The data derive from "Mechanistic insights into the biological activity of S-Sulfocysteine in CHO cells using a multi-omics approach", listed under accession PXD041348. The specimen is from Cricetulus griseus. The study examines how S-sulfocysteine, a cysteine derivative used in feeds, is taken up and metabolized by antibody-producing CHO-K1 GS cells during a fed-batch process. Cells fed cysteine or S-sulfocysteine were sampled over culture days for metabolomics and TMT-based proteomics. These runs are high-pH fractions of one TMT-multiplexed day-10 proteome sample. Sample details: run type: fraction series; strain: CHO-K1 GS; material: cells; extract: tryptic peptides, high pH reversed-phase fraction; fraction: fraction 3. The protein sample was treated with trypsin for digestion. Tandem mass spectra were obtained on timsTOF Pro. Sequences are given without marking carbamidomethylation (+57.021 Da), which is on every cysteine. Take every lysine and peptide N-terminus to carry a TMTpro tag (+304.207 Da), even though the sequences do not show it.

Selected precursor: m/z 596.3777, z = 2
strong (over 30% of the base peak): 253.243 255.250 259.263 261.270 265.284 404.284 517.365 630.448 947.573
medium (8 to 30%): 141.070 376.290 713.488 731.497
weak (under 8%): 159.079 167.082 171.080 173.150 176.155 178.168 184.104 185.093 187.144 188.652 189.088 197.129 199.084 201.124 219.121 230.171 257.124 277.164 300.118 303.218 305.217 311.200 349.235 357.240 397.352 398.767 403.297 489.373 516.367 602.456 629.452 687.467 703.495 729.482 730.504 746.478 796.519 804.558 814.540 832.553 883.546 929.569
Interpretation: VLITTDLL (almost certain)
Modifications: only the fixed ones
Formula: C49[13C]7H99N9[15N]2O16
Calculated monoisotopic mass: 1190.7447 Da
Observed mass: 1190.741 Da
Termini: one end was not made by the enzyme
Interpreted peaks:
mz,ion
404.284,b1
517.365,b2
630.448,b3
731.497,b4
832.553,b5
947.573,b6
713.488,b4-H2O
814.540,b5-H2O
929.569,b6-H2O
376.290,a1
489.373,a2
602.456,a3